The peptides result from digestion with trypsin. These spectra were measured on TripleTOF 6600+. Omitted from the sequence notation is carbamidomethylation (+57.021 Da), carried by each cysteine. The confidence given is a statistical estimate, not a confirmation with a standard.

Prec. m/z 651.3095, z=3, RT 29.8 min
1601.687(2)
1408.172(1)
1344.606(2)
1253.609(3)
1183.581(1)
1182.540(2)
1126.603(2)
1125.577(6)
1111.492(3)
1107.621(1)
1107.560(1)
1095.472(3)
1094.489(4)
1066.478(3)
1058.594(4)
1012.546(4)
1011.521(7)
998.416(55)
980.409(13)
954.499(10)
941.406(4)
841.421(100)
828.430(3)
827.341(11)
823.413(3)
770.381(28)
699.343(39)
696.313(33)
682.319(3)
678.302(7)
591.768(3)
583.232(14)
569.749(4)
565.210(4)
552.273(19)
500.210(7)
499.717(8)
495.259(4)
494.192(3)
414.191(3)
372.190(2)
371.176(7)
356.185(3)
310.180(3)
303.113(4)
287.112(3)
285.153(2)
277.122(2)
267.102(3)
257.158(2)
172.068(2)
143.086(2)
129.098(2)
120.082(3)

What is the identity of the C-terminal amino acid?
It is lysine (K).

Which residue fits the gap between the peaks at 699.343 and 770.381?
The gap is 71.038, which matches alanine (A), residue mass 71.037.

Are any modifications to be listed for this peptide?
None to report.

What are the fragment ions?
immonium F 120.082
int(NGI) 285.153
int(MNG) 303.113
y_2+ 310.180
y_4+ 495.259
b_10++ 499.717
y_5+ 552.273
b_6-H2O+ 565.210
b_6+ 583.232
b_12++ 591.768
b_7-H2O+ 678.302
y_6-NH3+ 682.319
b_7+ 696.313
y_6+ 699.343
y_7+ 770.381
b_8+ 827.341
y_8+ 841.421
b_9+ 941.406
y_9+ 954.499
b_10-H2O+ 980.409
b_10+ 998.416
y_10+ 1011.521
b_11-NH3+ 1094.489
b_11+ 1111.492
y_11+ 1125.577
b_12+ 1182.540

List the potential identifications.
EHGMGAIMNGIAAFGANYK
Match confidence: 99%

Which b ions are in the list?
b6, b7, b8, b9, b10, b11 and b12.